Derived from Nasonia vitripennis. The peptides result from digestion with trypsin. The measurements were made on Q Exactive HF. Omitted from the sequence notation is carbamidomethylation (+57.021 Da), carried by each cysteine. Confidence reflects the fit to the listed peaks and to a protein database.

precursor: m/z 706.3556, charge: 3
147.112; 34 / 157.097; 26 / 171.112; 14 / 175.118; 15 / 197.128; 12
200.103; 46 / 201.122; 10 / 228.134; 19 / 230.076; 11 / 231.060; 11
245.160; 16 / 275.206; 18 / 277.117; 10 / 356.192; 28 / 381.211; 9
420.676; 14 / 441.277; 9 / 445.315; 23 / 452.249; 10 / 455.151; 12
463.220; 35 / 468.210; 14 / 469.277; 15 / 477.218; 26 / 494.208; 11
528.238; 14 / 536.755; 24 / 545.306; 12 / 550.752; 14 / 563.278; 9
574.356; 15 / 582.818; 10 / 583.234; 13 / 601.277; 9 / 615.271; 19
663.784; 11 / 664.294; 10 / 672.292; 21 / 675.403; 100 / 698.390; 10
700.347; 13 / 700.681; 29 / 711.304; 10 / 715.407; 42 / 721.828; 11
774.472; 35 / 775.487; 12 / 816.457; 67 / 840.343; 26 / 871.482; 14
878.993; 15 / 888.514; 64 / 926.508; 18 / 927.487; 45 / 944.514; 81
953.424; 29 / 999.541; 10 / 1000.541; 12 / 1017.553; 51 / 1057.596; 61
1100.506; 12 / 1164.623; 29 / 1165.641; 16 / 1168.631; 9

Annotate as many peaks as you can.
675.403: y6
888.514: y8
1017.553: y9
774.472: y7
147.112: y1
1164.623: y10
953.424: b8
700.681: p-NH3+++
477.218: b8++
840.343: b7
445.315: y4
672.292: b11++
615.271: b10++
275.206: y2
574.356: y5
420.676: b7++
171.112: internal-GL
550.752: b9++
871.482: y8-NH3
468.210: b8-H2O++
700.347: p-H2O+++
1100.506: b9
455.151: b4
1000.541: y9-NH3
231.060: b2
721.828: b12++
663.784: b11-NH3++
582.818: y10++
277.117: internal-FE
201.122: internal-VT
999.541: y9-H2O
711.304: b6

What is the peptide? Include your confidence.
DDSHKQELFENVTEGLKK (prob. 99%)
Probably co-isolated: GVAQIQTGLNNAVK (2+), giving b2 157.097, b3 228.134, b4 356.192, b5 469.277, y5 545.306, y7 715.407, y8 816.457, y9 944.514, y10 1057.596